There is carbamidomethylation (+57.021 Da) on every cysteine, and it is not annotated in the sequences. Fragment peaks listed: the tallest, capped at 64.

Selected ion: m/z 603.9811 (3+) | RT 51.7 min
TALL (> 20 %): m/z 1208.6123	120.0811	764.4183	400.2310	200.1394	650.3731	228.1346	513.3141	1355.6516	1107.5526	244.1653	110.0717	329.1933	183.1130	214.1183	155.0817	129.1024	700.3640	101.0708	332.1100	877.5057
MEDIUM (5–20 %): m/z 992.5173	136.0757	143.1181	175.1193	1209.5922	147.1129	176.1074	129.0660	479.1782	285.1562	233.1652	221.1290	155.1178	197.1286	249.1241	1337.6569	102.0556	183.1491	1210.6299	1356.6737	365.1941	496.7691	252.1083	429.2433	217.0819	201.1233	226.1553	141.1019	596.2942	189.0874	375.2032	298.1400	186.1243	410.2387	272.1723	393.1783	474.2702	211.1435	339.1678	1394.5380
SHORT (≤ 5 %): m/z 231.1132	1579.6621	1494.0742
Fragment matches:
ion	m/z
y1 +R	175.1193
y2 +P	272.1723
y3 +G	329.1933
y4 +A	400.2310
y5 +I	513.3141
y6 +H	650.3731
y7 +N	764.4183
y8 +I	877.5057
y9 +D	992.5173
y9 2+	496.7691
y10 +D	1107.5526
y11 +T	1208.6123
b2 +GA	129.0660
b3 +V	228.1346
y11-NH3 2+	596.2942
y12-H2O	1337.6569
a2	101.0708
a3	200.1394
internal GP	155.0817
internal VN-CO	186.1243
internal TD-CO	189.0874
internal VN	214.1183
internal TD	217.0819
internal FT-CO	221.1290
internal FT-H2O	231.1132
internal FT	249.1241
internal NH	252.1083
internal AVN	285.1562
internal TDD	332.1100
internal INH	365.1941
internal NLF	375.2032
internal VNLF	474.2702
internal FTDD	479.1782
immonium H	110.0717
immonium F	120.0811
Ranking:
1. GAVNLFTDDINHIAGPR (prob. 0.99)
Chemical formula: C79H124N24O25; Theoretical neutral mass: 1808.9169 Da; Precursor mass error: +2.5 ppm; Matched intensity: 72%; From protein: Rhodanese domain-containing protein (TPE_1769, S6A0L5); Position in protein: 204-220; Observed mass: 1808.921 Da; Stretches of unproven order: G1-A2, N4-F6

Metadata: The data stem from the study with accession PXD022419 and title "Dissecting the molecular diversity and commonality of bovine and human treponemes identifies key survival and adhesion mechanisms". Sample conditions: organism: Treponema pedis; material: cell pellet. The protease used was trypsin. For these measurements the instrument was Q Exactive.